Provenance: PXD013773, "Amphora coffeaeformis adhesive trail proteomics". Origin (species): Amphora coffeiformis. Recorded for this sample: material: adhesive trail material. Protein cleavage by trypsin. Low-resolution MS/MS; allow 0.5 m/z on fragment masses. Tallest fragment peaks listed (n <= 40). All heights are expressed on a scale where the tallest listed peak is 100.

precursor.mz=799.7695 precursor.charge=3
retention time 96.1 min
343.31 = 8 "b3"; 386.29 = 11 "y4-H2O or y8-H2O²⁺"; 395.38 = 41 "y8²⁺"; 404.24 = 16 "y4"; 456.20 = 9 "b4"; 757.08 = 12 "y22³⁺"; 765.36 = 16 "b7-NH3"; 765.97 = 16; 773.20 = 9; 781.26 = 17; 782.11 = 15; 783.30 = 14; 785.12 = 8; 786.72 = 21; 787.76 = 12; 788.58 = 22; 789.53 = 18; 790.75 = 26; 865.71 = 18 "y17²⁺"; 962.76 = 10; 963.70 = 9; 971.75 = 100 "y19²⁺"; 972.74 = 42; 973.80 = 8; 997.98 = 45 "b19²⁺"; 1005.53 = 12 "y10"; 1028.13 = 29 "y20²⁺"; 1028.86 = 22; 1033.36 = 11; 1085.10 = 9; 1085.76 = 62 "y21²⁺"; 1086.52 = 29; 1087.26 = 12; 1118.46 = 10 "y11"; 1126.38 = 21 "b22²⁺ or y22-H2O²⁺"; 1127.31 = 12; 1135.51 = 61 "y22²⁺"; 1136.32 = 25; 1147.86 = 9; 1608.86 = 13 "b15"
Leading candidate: KVDLPDNLSIIALTN[+0.9840]GRGDGTVK - near certain
Matched intensity: 56%
Backbone bonds with an ion: 9 of 22
Protein match: VWFD domain-containing protein (A0A516EZ61)
Position in protein: 213-235
Protein's organism: Amphora coffeiformis
Precursor neutral mass: 2396.287 Da
Order taken from the database: P5-D6, N7-A12, T14-N15, G16-D19, G20-K23